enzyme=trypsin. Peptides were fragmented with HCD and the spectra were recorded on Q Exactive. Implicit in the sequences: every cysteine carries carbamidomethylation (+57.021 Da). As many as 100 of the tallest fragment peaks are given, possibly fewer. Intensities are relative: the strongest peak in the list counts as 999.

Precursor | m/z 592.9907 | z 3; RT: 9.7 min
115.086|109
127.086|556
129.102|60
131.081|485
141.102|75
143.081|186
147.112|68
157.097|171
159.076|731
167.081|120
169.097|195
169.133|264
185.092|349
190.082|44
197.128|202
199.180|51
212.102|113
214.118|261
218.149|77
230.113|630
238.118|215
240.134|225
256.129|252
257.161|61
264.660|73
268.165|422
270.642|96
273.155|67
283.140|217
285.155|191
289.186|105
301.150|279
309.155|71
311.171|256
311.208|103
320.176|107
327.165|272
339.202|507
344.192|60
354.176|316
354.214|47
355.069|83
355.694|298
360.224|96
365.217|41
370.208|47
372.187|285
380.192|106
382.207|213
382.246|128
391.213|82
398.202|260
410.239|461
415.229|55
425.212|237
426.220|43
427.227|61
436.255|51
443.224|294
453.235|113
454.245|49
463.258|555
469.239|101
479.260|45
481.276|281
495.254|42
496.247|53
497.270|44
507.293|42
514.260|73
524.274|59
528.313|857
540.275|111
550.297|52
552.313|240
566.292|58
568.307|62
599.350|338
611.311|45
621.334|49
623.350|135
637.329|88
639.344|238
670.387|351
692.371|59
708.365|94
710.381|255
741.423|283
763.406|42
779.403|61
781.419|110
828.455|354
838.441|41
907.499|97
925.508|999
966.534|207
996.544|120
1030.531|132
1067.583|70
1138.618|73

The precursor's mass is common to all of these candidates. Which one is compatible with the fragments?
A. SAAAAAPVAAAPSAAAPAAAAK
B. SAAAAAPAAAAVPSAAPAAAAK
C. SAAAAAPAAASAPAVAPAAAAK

Answer: A

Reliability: 0.99
Ion assignments: y1 147.11; y2 218.15; y3 289.19; y4 360.22; y6 528.31; y6(2+) 264.66; y7 599.35; y8 670.39; y9 741.42; y10 828.46; y11 925.51; y11(2+) 463.26; y12 996.54; y13 1067.58; y14 1138.62; b2 159.08; b3 230.11; b4 301.15; b5 372.19; b6 443.22; b7 540.28; b8 639.34; b9 710.38; b10 781.42; y1-18 129.10; y11-18 907.50; b3-18 212.10; b4-18 283.14; b5-18 354.18; b6-18 425.21; b8-18 621.33; b9-18 692.37; b10-18 763.41; a2 131.08; a4 273.16; a5 344.19; a6 415.23; internal AA-28 115.09; internal AP-28 141.10; internal AA 143.08; internal PS-28 157.10; internal PS-18 167.08; internal AP 169.10; internal PV-28 169.13; internal PS 185.09; internal PV 197.13; internal AAA 214.12; internal APS-18 238.12; internal AAP 240.13; internal APS 256.13; internal APV 268.17; internal AAAA 285.16; internal AAAP 311.17; internal AAPS 327.17; internal AAPV 339.20; internal PAAAA 382.21; internal PSAAA 398.20; internal PVAAA 410.24; internal PSAAAP 495.25; internal PVAAAP 507.29